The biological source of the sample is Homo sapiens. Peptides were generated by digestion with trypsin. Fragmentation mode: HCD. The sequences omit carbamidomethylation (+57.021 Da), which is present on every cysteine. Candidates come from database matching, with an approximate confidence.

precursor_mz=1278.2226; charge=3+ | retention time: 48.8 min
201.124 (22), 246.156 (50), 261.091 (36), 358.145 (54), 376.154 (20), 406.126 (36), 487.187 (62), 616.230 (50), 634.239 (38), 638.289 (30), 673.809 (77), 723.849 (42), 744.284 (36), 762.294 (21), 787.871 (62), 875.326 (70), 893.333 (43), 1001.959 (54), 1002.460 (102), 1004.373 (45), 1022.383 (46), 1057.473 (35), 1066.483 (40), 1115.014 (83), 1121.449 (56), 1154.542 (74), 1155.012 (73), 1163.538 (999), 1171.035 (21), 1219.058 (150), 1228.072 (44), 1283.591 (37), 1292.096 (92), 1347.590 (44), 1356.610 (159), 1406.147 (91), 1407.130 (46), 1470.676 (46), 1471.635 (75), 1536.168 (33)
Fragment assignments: 246.156 [y(2)]; 638.289 [y(10)(2+)]; 673.809 [y(11)(2+)]; 787.871 [y(13)(2+)]; 1001.959 [y(17)(2+)]; 1066.483 [y(18)(2+)]; 1115.014 [y(19)(2+)]; 1163.538 [y(20)(2+)]; 1292.096 [y(22)(2+)]; 1356.610 [y(23)(2+)]; 1406.147 [y(24)(2+)]; 1470.676 [y(25)(2+)]; 1536.168 [y(26)(2+)]; 376.154 [b(3)]; 634.239 [b(5)]; 762.294 [b(6)]; 893.333 [b(7)]; 1022.383 [b(8)]; 1121.449 [b(9)]; 1057.473 [y(18)-H2O(2+)]; 1154.542 [y(20)-H2O(2+)]; 1155.012 [y(20)-NH3(2+)]; 1219.058 [y(21)-NH3(2+)]; 1283.591 [y(22)-NH3(2+)]; 1347.590 [y(23)-H2O(2+)]; 358.145 [b(3)-H2O]; 487.187 [b(4)-H2O]; 616.230 [b(5)-H2O]; 744.284 [b(6)-H2O]; 875.326 [b(7)-H2O]; 1004.373 [b(8)-H2O]; 201.124 [a(2)]; 261.091 [int. ME]; 406.126 [int. M[+15.9949]EE]; 1002.460 [y(17)(2+) 13C]
Peptide: EVM[+15.9949]EEQMEVEEQPPEGEEIEVAEEDRLEEEAR - high, 90%
Molecular formula: C156H246N40O68S2
Monoisotopic mass: 3831.6463 Da
Error: -0.1 ppm
Bonds covered: 15 of 31
Protein: Testis-specific Y-encoded-like protein 1 (TSPYL1, Q9H0U9)
Neutral mass: 3831.646 Da
Residues the ladder does not order: E1-M3, E11-Q12, G16-I19, E20-V21, E23-E30, A31-R32